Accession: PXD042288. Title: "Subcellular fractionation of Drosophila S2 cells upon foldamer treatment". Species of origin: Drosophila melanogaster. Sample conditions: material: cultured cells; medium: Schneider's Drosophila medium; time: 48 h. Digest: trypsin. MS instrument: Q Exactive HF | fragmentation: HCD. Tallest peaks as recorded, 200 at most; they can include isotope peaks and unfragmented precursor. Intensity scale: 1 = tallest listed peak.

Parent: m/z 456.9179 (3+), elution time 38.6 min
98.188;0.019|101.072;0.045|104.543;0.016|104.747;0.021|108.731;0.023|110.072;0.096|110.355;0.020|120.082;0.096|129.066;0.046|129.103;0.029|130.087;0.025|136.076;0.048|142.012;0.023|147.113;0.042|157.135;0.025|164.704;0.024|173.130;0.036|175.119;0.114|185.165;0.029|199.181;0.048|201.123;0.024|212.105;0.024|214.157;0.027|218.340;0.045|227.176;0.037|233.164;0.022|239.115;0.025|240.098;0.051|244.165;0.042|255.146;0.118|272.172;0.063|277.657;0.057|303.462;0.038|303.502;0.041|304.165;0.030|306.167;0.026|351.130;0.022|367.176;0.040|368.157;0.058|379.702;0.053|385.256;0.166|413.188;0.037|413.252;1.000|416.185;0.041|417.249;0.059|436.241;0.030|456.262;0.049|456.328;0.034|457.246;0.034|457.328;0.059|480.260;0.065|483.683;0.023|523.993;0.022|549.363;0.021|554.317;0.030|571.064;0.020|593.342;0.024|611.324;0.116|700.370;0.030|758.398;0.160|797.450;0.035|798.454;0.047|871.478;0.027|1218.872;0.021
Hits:
#1 QQQIIFGHIER, probability 0.99
Modified residues: none; Mass error: +0.6 ppm; Bonds covered: 7 of 10; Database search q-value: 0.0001; Neutral mass: 1367.732 Da; Order not shown by the fragments: Q1-I4
Peak identities: 175.119 y1 | 304.165 y2 | 417.249 y3 | 277.657 y4++ | 611.324 y5 | 306.167 y5++ | 758.398 y6 | 379.702 y6++ | 871.478 y7 | 436.241 y7++ | 239.115 b2-H2O | 240.098 b2-NH3 | 367.176 b3-H2O | 368.157 b3-NH3 | 480.260 b4-H2O | 593.342 b5-H2O | 101.072 a1 | 110.072 immonium H | 120.082 immonium F